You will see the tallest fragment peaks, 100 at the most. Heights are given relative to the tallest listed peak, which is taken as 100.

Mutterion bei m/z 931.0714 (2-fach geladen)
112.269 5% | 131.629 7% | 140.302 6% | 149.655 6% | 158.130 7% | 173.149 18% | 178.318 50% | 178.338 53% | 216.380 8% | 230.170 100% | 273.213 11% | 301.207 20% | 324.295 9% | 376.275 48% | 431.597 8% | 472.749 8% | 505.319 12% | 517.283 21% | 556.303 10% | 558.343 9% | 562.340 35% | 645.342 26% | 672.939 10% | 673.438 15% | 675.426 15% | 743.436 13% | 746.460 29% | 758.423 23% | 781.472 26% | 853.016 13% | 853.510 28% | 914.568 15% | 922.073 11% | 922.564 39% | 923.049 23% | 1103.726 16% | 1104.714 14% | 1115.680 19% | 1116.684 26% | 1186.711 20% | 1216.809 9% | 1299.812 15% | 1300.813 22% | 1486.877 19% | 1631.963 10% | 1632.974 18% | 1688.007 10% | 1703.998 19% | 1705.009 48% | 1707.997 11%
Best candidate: [TMT6plex]-ASEQLK[TMT6plex]ALGEK[TMT6plex]
P(correct): 0.99
Alternative assignments: none
PTMs: a TMT 6/10/11-plex tag on the N-terminus, a TMT 6/10/11-plex tag on K6 and a TMT 6/10/11-plex tag on K11 | Formula: C74[13C]12H148N17[15N]3O24 | Matched intensity: 53% | Bond coverage: 9 of 10 | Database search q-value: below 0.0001 | From protein: Apolipoprotein A-I (APOA1, P15497) | Protein positions: 218-228 | Neutral mass: 1860.128 Da
Annotated peaks:
230.170	tag ion
376.275	y1
922.564	p-NH3^2
562.340	y3
746.460	y5
645.342	b4
758.423	b5
1300.813	b8+i
517.283	b3
301.207	b1
1186.711	b7
1115.680	b6
1103.726	y6
675.426	y4
1299.812	b8
673.438	y8^2+i
743.436	b10^2
505.319	y2
922.073	p-H2O^2
273.213	a1
672.939	y8^2
1216.809	y7
558.343	b6^2

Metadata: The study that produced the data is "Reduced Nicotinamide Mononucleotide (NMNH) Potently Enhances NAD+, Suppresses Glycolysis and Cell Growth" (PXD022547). Sampled organism(s): Homo sapiens. Experimental condition: material: cultured cells. Enzymatic digestion was performed using trypsin. Acquired on Orbitrap Fusion Lumos with HCD.